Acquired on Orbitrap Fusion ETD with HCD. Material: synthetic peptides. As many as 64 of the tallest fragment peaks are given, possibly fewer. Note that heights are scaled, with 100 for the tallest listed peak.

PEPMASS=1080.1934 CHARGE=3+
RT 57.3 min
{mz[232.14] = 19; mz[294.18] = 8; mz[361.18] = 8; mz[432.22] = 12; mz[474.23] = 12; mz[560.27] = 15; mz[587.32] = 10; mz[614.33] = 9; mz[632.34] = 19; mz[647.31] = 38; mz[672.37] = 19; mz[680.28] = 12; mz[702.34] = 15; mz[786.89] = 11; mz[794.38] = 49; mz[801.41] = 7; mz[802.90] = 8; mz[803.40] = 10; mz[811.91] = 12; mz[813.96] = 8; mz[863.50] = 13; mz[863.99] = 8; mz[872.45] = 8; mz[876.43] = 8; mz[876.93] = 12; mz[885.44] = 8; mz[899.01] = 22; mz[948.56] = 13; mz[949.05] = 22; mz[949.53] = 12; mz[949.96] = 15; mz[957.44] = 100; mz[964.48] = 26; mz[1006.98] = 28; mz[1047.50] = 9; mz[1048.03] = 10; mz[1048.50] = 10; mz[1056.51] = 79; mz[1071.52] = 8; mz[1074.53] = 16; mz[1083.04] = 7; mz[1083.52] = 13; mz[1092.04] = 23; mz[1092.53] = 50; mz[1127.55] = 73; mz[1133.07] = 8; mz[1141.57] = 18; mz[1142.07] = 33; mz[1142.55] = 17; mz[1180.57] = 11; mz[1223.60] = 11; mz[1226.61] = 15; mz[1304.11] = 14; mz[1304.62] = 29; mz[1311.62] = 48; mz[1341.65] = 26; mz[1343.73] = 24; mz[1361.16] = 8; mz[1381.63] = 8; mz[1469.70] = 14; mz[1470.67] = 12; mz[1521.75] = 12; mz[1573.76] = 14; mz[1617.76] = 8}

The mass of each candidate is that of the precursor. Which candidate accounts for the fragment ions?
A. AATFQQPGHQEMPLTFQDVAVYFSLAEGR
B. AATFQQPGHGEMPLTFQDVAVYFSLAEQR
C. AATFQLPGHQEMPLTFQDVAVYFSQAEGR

Final answer: C, AATFQLPGHQEMPLTFQDVAVYFSQAEGR. The matched b and y ions number 7 for A, 3 for B and 23 for C.

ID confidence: 99%
Identified fragments:
| m/z | ion |
|---|---|
| 232.14 | y2 |
| 361.18 | y3 |
| 432.22 | y4 |
| 560.27 | y5 |
| 587.32 | internal PLTFQ |
| 614.33 | b6-H2O |
| 632.34 | b6 |
| 647.31 | y6 |
| 680.28 | internal PGHQEM |
| 702.34 | internal PLTFQD |
| 794.38 | y7 |
| 802.90 | b15-H2O²⁺ |
| 803.40 | b15-NH3²⁺ |
| 811.91 | b15²⁺ |
| 876.43 | b16-H2O²⁺ |
| 876.93 | b16-NH3²⁺ |
| 885.44 | b16²⁺ |
| 957.44 | y8 |
| 964.48 | y17²⁺ |
| 1006.98 | b18²⁺ |
| 1047.50 | b19-H2O²⁺ |
| 1056.51 | y9 |
| 1074.53 | p-NH3³⁺ |
| 1083.04 | b20-H2O²⁺ |
| 1083.52 | b20-NH3²⁺ |
| 1092.04 | b20²⁺ |
| 1092.53 | b20²⁺ iso1 |
| 1127.55 | y10 |
| 1133.07 | b21-NH3²⁺ |
| 1141.57 | b21²⁺ |
| 1142.07 | b21²⁺ iso1 |
| 1180.57 | b11 |
| 1226.61 | y11 |
| 1304.11 | y23²⁺ |
| 1304.62 | y23²⁺ iso1 |
| 1311.62 | b12 |
| 1341.65 | y12 |
| 1469.70 | y13 |
| 1521.75 | b14 |